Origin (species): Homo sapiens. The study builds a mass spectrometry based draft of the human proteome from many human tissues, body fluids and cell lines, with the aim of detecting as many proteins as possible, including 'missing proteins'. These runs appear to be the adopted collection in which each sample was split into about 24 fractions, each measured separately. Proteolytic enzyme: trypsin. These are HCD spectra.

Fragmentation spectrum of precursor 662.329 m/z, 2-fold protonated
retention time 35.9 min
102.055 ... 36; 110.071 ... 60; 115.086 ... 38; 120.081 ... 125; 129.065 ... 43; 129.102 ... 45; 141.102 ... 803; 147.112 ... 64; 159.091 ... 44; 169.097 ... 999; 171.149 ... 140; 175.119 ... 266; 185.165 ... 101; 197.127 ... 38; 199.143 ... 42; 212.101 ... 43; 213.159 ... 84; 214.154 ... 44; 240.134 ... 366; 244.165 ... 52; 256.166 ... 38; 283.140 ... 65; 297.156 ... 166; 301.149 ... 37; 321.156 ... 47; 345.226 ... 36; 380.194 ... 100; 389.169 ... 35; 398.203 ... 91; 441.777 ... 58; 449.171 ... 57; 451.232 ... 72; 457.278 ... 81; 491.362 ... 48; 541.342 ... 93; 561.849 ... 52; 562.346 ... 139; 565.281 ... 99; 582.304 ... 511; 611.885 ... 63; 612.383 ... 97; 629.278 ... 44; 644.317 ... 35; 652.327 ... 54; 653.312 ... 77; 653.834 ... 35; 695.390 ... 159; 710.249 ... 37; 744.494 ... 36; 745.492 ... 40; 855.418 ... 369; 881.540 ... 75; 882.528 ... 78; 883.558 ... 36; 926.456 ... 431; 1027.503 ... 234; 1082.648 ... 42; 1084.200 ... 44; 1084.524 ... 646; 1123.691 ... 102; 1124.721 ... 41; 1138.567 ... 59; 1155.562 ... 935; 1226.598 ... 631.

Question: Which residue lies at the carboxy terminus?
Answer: R = arginine.

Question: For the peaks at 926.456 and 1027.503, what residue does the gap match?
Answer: The peaks are 101.047 apart, matching threonine (T) with residue mass 101.048.

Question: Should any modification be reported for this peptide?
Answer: Yes, the peptide is modified: carbamidomethylation on C7.

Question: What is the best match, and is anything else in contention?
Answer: PAAGTAC[Carbamidomethyl]LPFYR 99%

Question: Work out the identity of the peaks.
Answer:
175.119 y1
582.304 y4
695.390 y5
855.418 y6
926.456 y7
1027.503 y8
1084.524 y9
1155.562 y10
1226.598 y11
169.097 b2
240.134 b3
297.156 b4
398.203 b5
321.156 y2-NH3
565.281 y4-NH3
380.194 b5-H2O
451.232 b6-H2O
141.102 a2
129.065 int(AG)
301.149 int(AAGT)
120.081 imm. F

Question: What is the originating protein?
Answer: Thyroid peroxidase (TPO, P07202), residues 280 to 291.

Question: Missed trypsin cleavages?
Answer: No missed cleavages.